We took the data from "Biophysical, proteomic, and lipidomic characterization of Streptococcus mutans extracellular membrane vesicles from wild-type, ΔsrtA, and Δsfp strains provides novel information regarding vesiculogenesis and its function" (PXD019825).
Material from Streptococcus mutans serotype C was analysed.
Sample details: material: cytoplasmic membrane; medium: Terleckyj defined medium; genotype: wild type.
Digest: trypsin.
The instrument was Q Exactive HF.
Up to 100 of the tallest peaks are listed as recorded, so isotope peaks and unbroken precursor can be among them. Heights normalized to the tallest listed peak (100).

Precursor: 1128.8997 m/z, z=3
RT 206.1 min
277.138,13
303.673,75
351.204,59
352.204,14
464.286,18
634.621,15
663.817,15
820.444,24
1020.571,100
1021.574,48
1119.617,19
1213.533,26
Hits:
1) WESGAGTPDVVNLMALSDFFQVSIDQLLFGK, 60%
Precursor neutral mass: 3383.677 Da
Assigned peaks:
1020.57	y9
351.20	y3
1021.57	y9 13C
1213.53	b12
820.44	y7
1119.62	y10
464.29	y4
352.20	y3 13C